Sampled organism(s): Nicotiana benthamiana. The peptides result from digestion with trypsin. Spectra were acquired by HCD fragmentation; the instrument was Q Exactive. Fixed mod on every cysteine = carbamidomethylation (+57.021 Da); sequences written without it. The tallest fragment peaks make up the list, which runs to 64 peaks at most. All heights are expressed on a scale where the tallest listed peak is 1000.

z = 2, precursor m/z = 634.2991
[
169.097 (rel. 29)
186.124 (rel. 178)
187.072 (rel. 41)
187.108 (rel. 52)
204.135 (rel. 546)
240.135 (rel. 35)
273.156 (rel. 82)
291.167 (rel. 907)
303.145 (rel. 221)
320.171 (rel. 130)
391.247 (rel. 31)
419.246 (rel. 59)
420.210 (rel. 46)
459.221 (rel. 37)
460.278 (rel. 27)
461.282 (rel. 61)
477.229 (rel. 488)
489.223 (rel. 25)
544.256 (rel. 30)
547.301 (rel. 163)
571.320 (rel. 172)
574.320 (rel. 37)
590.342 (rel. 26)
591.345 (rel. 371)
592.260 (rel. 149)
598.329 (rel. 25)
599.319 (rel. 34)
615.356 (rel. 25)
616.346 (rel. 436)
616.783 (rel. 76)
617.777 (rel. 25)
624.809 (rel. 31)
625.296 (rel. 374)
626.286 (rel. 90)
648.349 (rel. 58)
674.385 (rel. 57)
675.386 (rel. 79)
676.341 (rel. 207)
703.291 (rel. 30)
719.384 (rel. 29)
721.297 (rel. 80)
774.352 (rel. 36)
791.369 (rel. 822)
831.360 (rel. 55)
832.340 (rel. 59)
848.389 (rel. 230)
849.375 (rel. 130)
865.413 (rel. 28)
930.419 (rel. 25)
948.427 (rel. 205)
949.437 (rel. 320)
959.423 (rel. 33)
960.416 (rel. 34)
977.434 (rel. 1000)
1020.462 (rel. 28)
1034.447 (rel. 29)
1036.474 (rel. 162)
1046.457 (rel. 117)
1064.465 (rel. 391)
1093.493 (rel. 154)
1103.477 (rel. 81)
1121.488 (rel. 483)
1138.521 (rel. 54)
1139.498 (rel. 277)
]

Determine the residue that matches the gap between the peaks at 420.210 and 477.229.
The interval measures 57.019 and matches glycine (G), residue mass 57.021.

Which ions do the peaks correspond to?
204.135 is y(2); 291.167 is y(3); 420.210 is y(4); 477.229 is y(5); 592.260 is y(6); 721.297 is y(7); 948.427 is y(9); 320.171 is b(2); 419.246 is b(3); 547.301 is b(4); 676.341 is b(5); 791.369 is b(6); 848.389 is b(7); 977.434 is b(8); 489.223 is b(8)++; 1064.465 is b(9); 1121.488 is b(10); 186.124 is y(2)-H2O; 187.108 is y(2)-NH3; 273.156 is y(3)-H2O; 459.221 is y(5)-H2O; 703.291 is y(7)-H2O; 832.340 is y(8)-NH3; 930.419 is y(9)-H2O; 544.256 is y(10)-NH3++; 303.145 is b(2)-NH3; 774.352 is b(6)-NH3; 831.360 is b(7)-NH3; 959.423 is b(8)-H2O; 960.416 is b(8)-NH3; 1046.457 is b(9)-H2O; 1103.477 is b(10)-H2O; 391.247 is a(3); 648.349 is a(5); 949.437 is a(8); 1036.474 is a(9); 1093.493 is a(10); 625.296 is prec-H2O++; 187.072 is internal GE

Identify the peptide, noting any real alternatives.
YRVQEDGESGK (0.99)

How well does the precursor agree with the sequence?
Referenced to the computed m/z of 634.2993, the error is -0.3 ppm.

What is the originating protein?
RGG repeats nuclear RNA binding protein A (RggA, Q9SQ56, Nicotiana tabacum), residues 44 to 54 (shared; other genes: 2).

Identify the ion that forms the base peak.
m/z 977.434: b(8), the first 8 residues (YRVQEDGE), charge 1+.